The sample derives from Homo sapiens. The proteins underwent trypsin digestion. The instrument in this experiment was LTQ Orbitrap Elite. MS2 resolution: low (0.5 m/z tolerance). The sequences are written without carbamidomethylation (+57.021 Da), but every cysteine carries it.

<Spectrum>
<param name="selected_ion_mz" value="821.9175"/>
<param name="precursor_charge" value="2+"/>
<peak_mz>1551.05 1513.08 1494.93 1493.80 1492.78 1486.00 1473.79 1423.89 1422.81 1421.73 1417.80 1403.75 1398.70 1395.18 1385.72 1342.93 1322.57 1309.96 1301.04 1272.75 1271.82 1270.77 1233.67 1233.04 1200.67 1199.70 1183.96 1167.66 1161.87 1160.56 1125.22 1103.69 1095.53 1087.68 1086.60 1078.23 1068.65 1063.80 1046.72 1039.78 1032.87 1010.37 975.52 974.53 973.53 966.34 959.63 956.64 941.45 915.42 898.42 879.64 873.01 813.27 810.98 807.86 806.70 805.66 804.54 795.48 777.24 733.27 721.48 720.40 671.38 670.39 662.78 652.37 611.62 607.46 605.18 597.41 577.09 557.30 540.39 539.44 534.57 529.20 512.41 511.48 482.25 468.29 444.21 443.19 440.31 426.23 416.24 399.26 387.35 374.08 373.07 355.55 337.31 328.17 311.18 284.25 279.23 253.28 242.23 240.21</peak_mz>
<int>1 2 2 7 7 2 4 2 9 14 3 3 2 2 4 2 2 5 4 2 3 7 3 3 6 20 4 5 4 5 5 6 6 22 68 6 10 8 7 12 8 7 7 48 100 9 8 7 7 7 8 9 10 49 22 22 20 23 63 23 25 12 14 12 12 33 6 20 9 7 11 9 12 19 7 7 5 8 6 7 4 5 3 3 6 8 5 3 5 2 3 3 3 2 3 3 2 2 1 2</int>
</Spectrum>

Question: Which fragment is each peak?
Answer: y4 = 482.25, y5 +D = 597.41, y8 +CTD = 973.53, y9 +I = 1086.60, y10 +L = 1199.70, y11 +A = 1270.77, y12 +D = 1385.72, b4 = 373.07, b5 +A = 444.21, b6 +L = 557.30, b7 +I = 670.39, b13 = 1421.73, b14 +A = 1492.78, y7-H2O = 795.48, y9-H2O = 1068.65, b3-H2O = 240.21, b5-H2O = 426.23, b6-H2O = 539.44, b7-H2O = 652.37, b13-H2O = 1403.75, a5 = 416.24, precursor-H2O++ = 813.27, b7 13C = 671.38, y8 13C = 974.53, y9 13C = 1087.68, y10 13C = 1200.67, y11 13C = 1271.82, b13 13C = 1422.81, b14 13C = 1493.80

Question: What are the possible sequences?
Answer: GLSDALICTDDFIAK[+4.0251]
Conf.: 0.99

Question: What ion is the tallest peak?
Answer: m/z 973.53: y8, the last 8 residues (CTDDFIAK), charge 1+.

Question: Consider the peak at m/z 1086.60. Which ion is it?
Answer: The peak at m/z 1086.60 is y9: the last 9 residues (ICTDDFIAK), charge 1+.

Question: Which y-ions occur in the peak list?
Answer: y4, y5, y8, y9, y10, y11 and y12.

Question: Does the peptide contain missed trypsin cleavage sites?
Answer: None present.